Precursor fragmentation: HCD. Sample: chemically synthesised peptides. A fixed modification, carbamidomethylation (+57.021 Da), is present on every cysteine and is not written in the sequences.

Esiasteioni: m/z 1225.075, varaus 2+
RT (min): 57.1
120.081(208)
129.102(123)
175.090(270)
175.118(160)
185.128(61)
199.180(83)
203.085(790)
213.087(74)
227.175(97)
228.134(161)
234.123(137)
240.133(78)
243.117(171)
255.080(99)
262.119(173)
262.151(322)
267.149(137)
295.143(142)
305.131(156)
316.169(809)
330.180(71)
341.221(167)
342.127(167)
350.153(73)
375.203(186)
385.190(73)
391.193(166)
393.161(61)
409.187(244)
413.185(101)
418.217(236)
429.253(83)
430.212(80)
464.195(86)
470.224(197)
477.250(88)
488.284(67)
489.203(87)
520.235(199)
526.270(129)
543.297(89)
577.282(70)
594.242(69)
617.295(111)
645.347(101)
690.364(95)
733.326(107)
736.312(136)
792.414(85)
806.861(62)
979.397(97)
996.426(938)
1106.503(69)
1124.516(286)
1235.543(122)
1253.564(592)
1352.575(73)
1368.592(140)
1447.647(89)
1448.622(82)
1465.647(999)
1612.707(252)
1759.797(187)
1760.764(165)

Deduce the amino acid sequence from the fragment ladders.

A neutral mass of 2448.135 Da follows from the precursor at m/z 1225.075 with charge 2+.

With water plus a proton (19.018) as the starting point, the y ladder from the C-terminus reads:
y1 175.118: +156.100 = R
y2 262.151: +87.033 = S
y3 391.193: +129.042 = E
y4 520.235: +129.042 = E
y6 736.312: +216.077 = tentatively D + T, or E + S, order unknown
y8 996.426: +260.114 = tentatively L/I + M(+15.99), or P + Y, order unknown
y9 1124.516: +128.090 = K
y10 1253.564: +129.048 = E
y11 1368.592: +115.028 = D
y12 1465.647: +97.055 = P
y13 1612.707: +147.060 = F
Subtract the last y ion from the whole peptide (MH+): 836.44 = an unassigned stretch

b ladder as read from the N-terminus, with a proton (1.007) as the base:
b2 203.085: +202.078 = tentatively A + M, or D + S, or T + T, order unknown
b3 316.169: +113.084 = L/I
b4 429.253: +113.084 = L/I
b5 543.297: +114.044 = N
b6 690.364: +147.067 = F

The complement of y 1612.707 lies 147.08 from b 690.364: F

These steps get as far as <202.078>LLNFFFPDEK<260.114><216.077>EESR, leaving the gaps open. L is written for L/I.

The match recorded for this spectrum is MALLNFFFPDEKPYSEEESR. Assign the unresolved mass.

MA accounts for the 202.078 gap (calc. 202.078).
PY accounts for the 260.114 gap (calc. 260.116).
SE accounts for the 216.077 gap (calc. 216.075).
Whole peptide: calculated 2448.131 Da, measured 2448.135.

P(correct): 99%
Assignments: 175.118 (y1 +R); 262.151 (y2 +S); 391.193 (y3 +E); 520.235 (y4 +E); 736.312 (y6 +SE); 996.426 (y8 +PY); 1124.516 (y9 +K); 1253.564 (y10 +E); 1368.592 (y11 +D); 1465.647 (y12 +P); 733.326 (y12 2+); 1612.707 (y13 +F); 806.861 (y13 2+); 203.085 (b2 +MA); 316.169 (b3 +L); 429.253 (b4 +L); 543.297 (b5 +N); 690.364 (b6 +F); 979.397 (y8-NH3); 1106.503 (y9-H2O); 1235.543 (y10-H2O); 1448.622 (y12-NH3); 526.270 (b5-NH3); 175.090 (a2); 185.128 (internal AL); 199.180 (internal LL-CO); 213.087 (internal PD); 227.175 (internal LL); 228.134 (internal LN); 234.123 (internal NF-CO); 262.119 (internal NF); 267.149 (internal FF-CO); 295.143 (internal FF); 341.221 (internal LLN); 342.127 (internal PDE); 375.203 (internal LNF); 409.187 (internal NFF); 470.224 (internal PDEK); 488.284 (internal LLNF); 120.081 (Imm-F)